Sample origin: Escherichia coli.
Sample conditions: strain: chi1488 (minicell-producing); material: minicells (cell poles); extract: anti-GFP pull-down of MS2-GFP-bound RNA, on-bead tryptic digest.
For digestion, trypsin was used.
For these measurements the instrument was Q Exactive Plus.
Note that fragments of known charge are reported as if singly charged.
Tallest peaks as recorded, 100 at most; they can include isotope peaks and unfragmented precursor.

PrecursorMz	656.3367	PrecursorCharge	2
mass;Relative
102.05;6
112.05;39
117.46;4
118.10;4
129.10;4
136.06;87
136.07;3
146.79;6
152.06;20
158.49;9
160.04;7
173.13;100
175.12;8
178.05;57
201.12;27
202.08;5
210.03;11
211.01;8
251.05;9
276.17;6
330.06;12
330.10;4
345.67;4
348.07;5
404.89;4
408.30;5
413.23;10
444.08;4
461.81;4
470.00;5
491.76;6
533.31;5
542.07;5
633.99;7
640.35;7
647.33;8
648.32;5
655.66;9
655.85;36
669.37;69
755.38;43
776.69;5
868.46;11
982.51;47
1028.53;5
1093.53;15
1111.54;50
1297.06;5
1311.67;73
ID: SIENLDNLHTR
Posterior probability: 99%
Mods: none | Elemental formula: C54H90N18O20 | Calculated monoisotopic mass: 1310.6579 Da | Cleavages seen: 8 of 10 | Protein: Tellurite methyltransferase (tehB, P25397) | Protein positions: 73-83 | Species: Escherichia coli | Measured neutral mass: 1310.659 Da
Peak assignments:
- 173.13: a2
- 1111.54: y9
- 982.51: y8
- 755.38: y6
- 201.12: b2
- 1093.53: y9-H2O
- 868.46: y7
- 413.23: y3
- 647.33: p-H2O++
- 175.12: y1
- 640.35: y5
- 491.76: y8++
- 102.05: imm. E
- 276.17: y2